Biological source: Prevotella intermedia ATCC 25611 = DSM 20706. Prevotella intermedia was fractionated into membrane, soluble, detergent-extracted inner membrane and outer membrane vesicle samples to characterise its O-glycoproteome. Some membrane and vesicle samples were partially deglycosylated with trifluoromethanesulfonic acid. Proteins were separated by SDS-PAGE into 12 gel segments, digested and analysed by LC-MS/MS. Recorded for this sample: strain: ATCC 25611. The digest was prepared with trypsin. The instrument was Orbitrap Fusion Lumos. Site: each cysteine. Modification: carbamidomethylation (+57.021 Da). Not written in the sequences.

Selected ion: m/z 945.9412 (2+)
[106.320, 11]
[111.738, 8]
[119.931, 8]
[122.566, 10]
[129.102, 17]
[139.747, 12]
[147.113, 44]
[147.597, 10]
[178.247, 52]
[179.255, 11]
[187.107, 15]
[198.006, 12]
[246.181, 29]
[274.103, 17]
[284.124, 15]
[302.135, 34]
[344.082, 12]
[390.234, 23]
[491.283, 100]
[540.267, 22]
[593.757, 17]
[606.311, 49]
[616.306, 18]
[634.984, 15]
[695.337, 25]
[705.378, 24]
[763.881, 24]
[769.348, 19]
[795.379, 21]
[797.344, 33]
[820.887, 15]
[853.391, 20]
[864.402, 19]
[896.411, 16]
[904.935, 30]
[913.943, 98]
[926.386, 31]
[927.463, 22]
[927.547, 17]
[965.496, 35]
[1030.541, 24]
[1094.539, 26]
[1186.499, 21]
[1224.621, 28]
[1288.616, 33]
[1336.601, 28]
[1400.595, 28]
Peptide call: VSDAETGHEM[Oxidation]LVDTGSVK, very strong, 99%
Mods: oxidation on M10
Formula: C77H127N21O32S
Explained intensity: 74%
Peak annotations: y5 (491.283), precursor-CH4SO^2 (913.943), y6 (606.311), y1 (147.113), y9 (965.496), b3 (302.135), b8 (797.344), y12 (1288.616), b9 (926.386), y2 (246.181), b13-CH4SO (1336.601), y12-CH4SO (1224.621), b13 (1400.595), y10 (1094.539), y13^2 (695.337), y7 (705.378), y10-CH4SO (1030.541), y4 (390.234), b11 (1186.499), y15^2 (795.379), y17-CH4SO^2 (864.402), a8 (769.348), y11^2 (616.306), internal-SDA (274.103), y1-H2O (129.102), b11^2 (593.757), y17^2 (896.411), b3-H2O (284.124), b2 (187.107)